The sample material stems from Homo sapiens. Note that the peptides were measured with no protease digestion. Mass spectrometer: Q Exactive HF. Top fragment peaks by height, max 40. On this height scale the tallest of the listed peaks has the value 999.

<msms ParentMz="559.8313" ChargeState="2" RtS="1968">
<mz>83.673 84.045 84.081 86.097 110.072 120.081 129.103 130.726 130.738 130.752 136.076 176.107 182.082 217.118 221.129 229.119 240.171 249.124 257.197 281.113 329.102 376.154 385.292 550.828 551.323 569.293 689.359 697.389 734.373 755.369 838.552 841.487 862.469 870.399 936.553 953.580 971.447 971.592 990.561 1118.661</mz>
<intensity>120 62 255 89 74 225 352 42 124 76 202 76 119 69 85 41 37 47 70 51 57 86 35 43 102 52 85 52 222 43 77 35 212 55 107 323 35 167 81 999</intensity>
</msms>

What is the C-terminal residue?
Phenylalanine [F].

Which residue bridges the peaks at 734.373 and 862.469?
The match is lysine (K): gap 128.096, residue mass 128.095.

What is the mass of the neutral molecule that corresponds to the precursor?
Taking the proton mass 1.00728 off the m/z and then multiplying by 2 gives 1117.648 Da.

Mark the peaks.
{"y2": 281.113, "y6": 734.373, "y7": 862.469, "y8": 990.561, "b2": 257.197, "b3": 385.292, "b7": 838.552, "b8": 953.580, "b2-NH3": 240.171, "b8-NH3": 936.553, "precursor-H2O^2": 550.828, "precursor-NH3^2": 551.323, "precursor": 1118.661, "PKDLD internal": 569.293, "Imm-K-NH3": 84.081, "Imm-L/I": 86.097, "Imm-F": 120.081}

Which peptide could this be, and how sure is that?
KKKPKDLDF - almost certain